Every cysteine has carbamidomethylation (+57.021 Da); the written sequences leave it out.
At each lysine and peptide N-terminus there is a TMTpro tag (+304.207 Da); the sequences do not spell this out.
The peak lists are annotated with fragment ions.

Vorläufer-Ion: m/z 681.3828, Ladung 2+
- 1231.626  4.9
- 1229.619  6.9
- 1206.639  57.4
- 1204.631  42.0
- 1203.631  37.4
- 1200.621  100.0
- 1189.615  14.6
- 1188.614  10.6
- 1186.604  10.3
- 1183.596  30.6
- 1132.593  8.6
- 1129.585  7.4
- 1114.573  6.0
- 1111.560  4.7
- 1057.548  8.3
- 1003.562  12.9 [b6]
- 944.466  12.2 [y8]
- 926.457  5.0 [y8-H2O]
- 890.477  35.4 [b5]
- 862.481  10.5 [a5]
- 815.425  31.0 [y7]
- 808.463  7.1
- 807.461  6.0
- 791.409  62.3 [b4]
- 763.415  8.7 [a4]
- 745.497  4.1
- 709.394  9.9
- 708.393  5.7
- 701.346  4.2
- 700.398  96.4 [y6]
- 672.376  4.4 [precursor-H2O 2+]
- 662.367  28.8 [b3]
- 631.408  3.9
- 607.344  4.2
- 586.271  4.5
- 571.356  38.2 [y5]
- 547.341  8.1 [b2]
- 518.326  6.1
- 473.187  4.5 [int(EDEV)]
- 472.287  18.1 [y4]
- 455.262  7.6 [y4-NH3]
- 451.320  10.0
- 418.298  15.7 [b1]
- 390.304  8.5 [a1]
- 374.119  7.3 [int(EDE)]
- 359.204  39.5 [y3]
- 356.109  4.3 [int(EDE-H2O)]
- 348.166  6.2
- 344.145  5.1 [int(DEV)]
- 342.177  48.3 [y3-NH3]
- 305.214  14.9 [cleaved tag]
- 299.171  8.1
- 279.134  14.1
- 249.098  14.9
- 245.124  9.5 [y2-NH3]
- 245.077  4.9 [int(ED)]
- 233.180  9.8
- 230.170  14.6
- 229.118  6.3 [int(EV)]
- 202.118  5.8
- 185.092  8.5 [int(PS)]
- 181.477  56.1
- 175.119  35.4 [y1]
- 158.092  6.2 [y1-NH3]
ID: LEDEVLPSR
Estimated confidence: 99%
Modified residues: only the fixed ones
Formula: C53[13C]7H101N13[15N]2O20
Monoisotopic mass: 1360.7523 Da
Explained intensity: 52%
Bonds covered: 7 of 8
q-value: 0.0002
Source protein: Ankyrin repeat and LEM domain-containing protein 2 (Ankle2, Q6P1H6)
Precursor neutral mass: 1360.751 Da
Residues the ladder does not order: P7-S8

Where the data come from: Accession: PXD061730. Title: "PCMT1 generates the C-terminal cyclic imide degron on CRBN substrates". Species in the dataset: Homo sapiens and Mus musculus. Urea lysis, reduction and alkylation, methanol-chloroform precipitation, Lys-C/trypsin digestion, TMTpro 16-plex labelling, high-pH reverse-phase fractionation into 20 pooled fractions, LC-MS/MS on an Orbitrap Eclipse. Experimental condition: run type: fraction series; material: hippocampus; tmt channels: wild type and Crbn knockout mice (4 each); fraction: 10. Protease: trypsin. Spectra were recorded on Orbitrap Eclipse using HCD fragmentation.